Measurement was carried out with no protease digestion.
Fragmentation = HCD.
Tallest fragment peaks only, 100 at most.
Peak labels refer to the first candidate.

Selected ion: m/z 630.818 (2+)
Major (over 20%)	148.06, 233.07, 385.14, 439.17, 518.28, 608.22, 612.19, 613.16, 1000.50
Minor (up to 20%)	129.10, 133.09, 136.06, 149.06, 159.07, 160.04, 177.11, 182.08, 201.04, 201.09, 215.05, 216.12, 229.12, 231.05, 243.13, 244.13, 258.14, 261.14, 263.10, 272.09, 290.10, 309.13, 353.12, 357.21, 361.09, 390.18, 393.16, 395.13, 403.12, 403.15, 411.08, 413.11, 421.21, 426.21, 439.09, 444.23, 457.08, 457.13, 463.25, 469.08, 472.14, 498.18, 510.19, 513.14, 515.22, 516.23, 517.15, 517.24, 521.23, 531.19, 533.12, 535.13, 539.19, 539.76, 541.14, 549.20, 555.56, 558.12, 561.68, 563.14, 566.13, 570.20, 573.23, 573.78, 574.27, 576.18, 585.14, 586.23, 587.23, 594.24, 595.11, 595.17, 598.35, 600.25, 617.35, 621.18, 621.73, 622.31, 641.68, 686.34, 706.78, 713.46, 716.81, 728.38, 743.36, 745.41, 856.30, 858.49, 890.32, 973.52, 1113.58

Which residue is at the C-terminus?
Residue: glutamate (E).

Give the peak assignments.
y(1) +E: 148.06
y(2) +L: 261.14
y(3) +E: 390.18
y(4) +K: 518.28
y(5) +V: 617.35
y(6) +Q: 745.41
y(7) +I: 858.49
y(8) +D: 973.52
b(2) +(+42.01)-AS: 201.09
b(4) +SD: 403.15
b(5) +I: 516.23
b(7) +QV: 743.36
b(9) +KE: 1000.50
b(10) +L: 1113.58
y(2)-H2O: 243.13
y(6)-NH3: 728.38
b(4)-H2O: 385.14
precursor-NH3^2: 622.31
internal SSD-H2O: 272.09
internal SSD: 290.10
internal VKE: 357.21

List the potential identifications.
(+42.01)-ASSDIQVKELE 0.99

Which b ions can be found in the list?
b2, b4, b5, b7, b9 and b10.

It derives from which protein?
Stathmin (STMN1, P16949), residues 2 to 12.

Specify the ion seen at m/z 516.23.
The ion at m/z 516.23 is b(5), corresponding to the first 5 residues (ASSDI), charge 1+.